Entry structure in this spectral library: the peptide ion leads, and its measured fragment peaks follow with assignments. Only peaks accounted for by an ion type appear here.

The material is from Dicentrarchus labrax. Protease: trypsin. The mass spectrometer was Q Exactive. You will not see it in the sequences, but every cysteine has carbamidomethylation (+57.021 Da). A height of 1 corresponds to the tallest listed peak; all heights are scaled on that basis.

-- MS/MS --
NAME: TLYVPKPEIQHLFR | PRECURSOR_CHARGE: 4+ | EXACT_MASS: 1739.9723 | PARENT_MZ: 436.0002
#Ion m/z  Int.  label
120.081  0.11  imm(F)
136.076  0.68  imm(Y)
158.093  0.02  y1-NH3
175.119  0.10  y1
187.144  1.00  a2
197.129  0.01  b2-H2O
199.108  0.09  int(PE-CO)
215.139  0.10  b2
223.154  0.02  int(HL-CO)
226.155  0.26  int(PK)
227.102  0.14  int(PE)
235.144  0.47  int(YV-CO)
249.159  0.07  int(LY-CO)
251.150  0.04  int(HL)
263.139  0.05  int(YV)
277.155  0.05  int(LY)
286.668  0.02  y4^2
322.188  0.09  y2
340.186  0.04  int(PEI)
407.242  0.02  y6^2
468.245  0.01  int(PEIQ)
511.775  0.03  y8-NH3^2
520.288  0.33  y8^2
572.330  0.16  y4
584.337  0.05  y9^2
605.301  0.02  int(PEIQH)
632.861  0.04  y10^2
683.360  0.01  y5-NH3
700.389  0.12  y5
718.389  0.02  int(PEIQHL)
813.472  0.14  y6
924.501  0.01  y7-H2O
942.516  0.09  y7
1022.545  0.03  y8-NH3
1039.568  0.51  y8
ID confidence: very strong, 99%

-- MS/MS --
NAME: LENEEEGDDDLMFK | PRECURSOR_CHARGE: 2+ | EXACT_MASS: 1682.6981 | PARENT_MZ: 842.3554
#Ion m/z  Int.  label
120.081  0.23  imm(F)
129.102  0.37  y1-H2O
147.113  0.58  y1
215.139  1.00  a2
216.097  0.25  int(EN-CO)
226.082  0.41  int(EN-H2O)
241.082  0.18  int(EE-H2O)
243.134  0.65  b2
244.093  0.39  int(EN)
259.092  0.23  int(EE)
294.181  0.59  y2
355.125  0.22  int(ENE-H2O)
357.177  0.36  b3
373.136  0.40  int(ENE)
425.221  0.53  y3
538.305  0.26  y4
653.334  0.22  y5
768.357  0.31  y6
883.383  0.17  y7
940.405  0.84  y8
1051.446  0.19  y9-H2O
1069.450  0.61  y9
1198.496  0.32  y10
1327.531  0.24  y11
ID confidence: very strong, 99%

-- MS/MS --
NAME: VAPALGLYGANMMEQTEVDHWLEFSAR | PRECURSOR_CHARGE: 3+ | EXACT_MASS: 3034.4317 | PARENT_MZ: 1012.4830
#Ion m/z  Int.  label
240.134  0.19  int(APA)
242.150  0.10  int(ALG)
243.109  0.13  int(GAN)
246.156  0.10  y2
268.165  0.30  b3
282.181  0.70  int(PAL)
284.196  0.12  int(LGL)
311.207  0.30  a4
333.188  0.26  y3
339.202  1.00  b4
353.218  0.21  int(APAL)
424.291  0.70  a5
452.286  0.64  b5
480.256  0.60  y4
509.307  0.17  b6
523.264  0.09  y8^2
609.298  0.52  y5
615.351  0.20  int(PALGLY)
622.393  0.14  b7
722.382  0.58  y6
908.461  0.69  y7
939.426  0.17  y15^2
1004.948  0.11  y16^2
1045.521  0.85  y8
1061.965  0.14  y17^2
1097.489  0.10  y18^2
1125.997  0.64  y19^2
1160.547  0.66  y9
1199.023  0.16  y20-NH3^2
1207.531  0.54  y20^2
1259.616  0.46  y10
1264.076  0.09  y21^2
1284.075  0.13  y22-NH3^2
1292.582  0.33  y22^2
1349.128  0.14  y23^2
1388.661  0.39  y11
1489.709  0.52  y12
1600.746  0.17  y13-NH3
1617.763  0.34  y13
1746.809  0.38  y14
1877.845  0.29  y15
ID confidence: very strong, 99%

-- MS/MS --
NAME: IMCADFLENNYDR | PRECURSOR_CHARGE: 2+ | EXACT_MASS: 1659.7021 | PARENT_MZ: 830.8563
#Ion m/z  Int.  label
120.081  0.53  imm(F)
133.043  0.79  imm(C(cam))
136.076  0.47  imm(Y)
158.093  0.13  y1-NH3
175.119  1.00  y1
204.080  0.33  int(CA-CO)
217.137  0.97  a2
232.075  0.27  int(CA)
245.132  0.26  b2
290.146  0.13  y2
292.078  0.17  int(MC)
347.102  0.71  int(CAD)
405.162  0.32  b3
478.142  0.15  int(MCAD)
494.170  0.15  int(CADF)
567.251  0.16  y4
664.268  0.11  y5-NH3
681.294  0.68  y5
810.337  0.92  y6
923.420  0.86  y7
1070.489  0.84  y8
1185.518  0.68  y9
1256.554  0.62  y10
1399.555  0.13  y11-NH3
1416.582  0.62  y11
ID confidence: very strong, 99%

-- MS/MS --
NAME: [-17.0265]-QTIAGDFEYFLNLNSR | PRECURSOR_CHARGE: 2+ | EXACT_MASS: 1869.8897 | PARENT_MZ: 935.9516
#Ion m/z  Int.  label
136.076  0.42  imm(Y)
175.119  0.72  y1
244.092  0.50  int(AGD)
244.141  0.37  y2-H2O
308.160  0.50  b3-H2O
326.170  0.52  b3
376.193  0.60  y3
397.207  0.50  b4
603.323  0.91  y5
716.403  1.00  y6
863.470  0.94  y7
1026.537  0.99  y8
1155.577  0.80  y9
1302.642  0.53  y10
ID confidence: very strong, 99%